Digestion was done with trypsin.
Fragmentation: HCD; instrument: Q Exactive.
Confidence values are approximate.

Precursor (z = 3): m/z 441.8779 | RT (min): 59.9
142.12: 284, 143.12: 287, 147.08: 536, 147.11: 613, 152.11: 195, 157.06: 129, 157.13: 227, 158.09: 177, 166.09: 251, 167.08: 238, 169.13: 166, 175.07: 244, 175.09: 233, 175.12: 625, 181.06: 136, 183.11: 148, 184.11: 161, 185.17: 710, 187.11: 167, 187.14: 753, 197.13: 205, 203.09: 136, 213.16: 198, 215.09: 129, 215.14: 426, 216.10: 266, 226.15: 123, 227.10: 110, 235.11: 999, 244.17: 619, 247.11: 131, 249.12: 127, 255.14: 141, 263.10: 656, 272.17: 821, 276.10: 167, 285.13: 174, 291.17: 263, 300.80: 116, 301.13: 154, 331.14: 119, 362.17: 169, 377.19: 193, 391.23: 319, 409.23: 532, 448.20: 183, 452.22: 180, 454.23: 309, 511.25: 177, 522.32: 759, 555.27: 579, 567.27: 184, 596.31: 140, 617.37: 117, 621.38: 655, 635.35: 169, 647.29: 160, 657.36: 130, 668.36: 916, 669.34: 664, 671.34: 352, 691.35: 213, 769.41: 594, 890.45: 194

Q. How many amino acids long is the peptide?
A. Number of residues: 11.

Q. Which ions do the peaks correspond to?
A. 147.11 [y1 +K], 244.17 [y2 +P], 391.23 [y3 +F], 691.35 [y5 +YH], 890.45 [y7 +AQ], 511.25 [y8²⁺ +M], 175.07 [b2 +SS], 226.15 [y2-H2O], 157.06 [b2-H2O], 147.08 [a2]

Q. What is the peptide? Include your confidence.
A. SSQMAQYHFPK - 99%
Probable second peptide in the scan: LTITYGSK [z=2] - 215.14 [b2], 291.17 [y3], 454.23 [y4], 555.27 [y5], 668.36 [y6], 769.41 [y7]